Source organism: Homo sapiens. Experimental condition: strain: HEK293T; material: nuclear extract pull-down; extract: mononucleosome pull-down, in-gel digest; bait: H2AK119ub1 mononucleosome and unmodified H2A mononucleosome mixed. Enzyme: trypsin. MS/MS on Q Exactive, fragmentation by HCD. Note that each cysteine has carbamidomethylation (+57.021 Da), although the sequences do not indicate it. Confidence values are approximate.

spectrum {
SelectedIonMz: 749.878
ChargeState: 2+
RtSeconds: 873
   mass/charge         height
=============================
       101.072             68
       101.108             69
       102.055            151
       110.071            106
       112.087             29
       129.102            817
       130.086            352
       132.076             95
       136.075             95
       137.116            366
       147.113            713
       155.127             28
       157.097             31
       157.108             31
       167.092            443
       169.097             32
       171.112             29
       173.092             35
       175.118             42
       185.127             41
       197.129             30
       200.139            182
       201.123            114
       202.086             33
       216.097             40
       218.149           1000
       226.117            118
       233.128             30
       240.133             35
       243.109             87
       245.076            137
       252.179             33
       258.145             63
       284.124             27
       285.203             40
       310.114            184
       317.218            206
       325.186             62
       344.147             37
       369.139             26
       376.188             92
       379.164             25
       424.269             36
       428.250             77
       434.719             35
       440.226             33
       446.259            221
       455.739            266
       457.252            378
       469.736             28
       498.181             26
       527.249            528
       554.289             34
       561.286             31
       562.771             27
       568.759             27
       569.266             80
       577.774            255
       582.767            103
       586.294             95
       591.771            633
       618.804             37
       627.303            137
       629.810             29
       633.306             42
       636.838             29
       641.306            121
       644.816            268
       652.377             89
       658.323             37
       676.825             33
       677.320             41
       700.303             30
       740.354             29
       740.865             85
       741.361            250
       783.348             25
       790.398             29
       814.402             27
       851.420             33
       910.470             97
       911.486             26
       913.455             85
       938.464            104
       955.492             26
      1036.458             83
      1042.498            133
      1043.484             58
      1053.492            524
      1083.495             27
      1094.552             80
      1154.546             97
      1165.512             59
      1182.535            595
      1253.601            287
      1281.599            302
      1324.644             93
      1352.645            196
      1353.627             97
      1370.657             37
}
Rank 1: RKGDEVD[Dehydrated]GVDEVAK
Certainty: 0.85
Also possible: something else [0.15]
Modified residues: dehydration on D7
Chemical formula: C62H103N19O24
Calculated mass: 1497.7423 Da
Backbone bonds with an ion: 9 of 13
From protein: Poly [ADP-ribose] polymerase 1 (PARP1, P09874)
Taxon: Homo sapiens
Neutral mass: 1497.741 Da
Stretches of unproven order: R1-K2, G3-D4, D7-V9
Peak annotations: 101.108: immonium K | 102.055: immonium E | 112.087: immonium R-NH3 | 129.102: y1-H2O | 130.086: y1-NH3 | 147.113: y1 | 157.097: internal GV | 171.112: internal VA | 200.139: y2-H2O | 201.123: y2-NH3 | 218.149: y2 | 245.076: internal DE | 285.203: b2 | 317.218: y3 | 344.147: internal DEV | 369.139: internal D[Dehydrated]GVD | 428.250: y4-H2O | 440.226: b4-NH3 | 446.259: y4 | 457.252: b4 | 469.736: b9++ | 527.249: b10++ | 561.286: y5 | 569.266: b5-NH3 | 582.767: b11-H2O++ | 586.294: b5 | 591.771: b11++ | 641.306: b12++ | 676.825: b13++ | 740.865: prec-H2O++ | 741.361: prec-NH3++ | 814.402: y8 | 910.470: a9 | 913.455: y9 | 938.464: b9 | 1036.458: b10-NH3 | 1042.498: y10 | 1053.492: b10 | 1154.546: a11 | 1165.512: b11-NH3 | 1182.535: b11 | 1253.601: a12 | 1281.599: b12 | 1324.644: y13-H2O | 1352.645: b13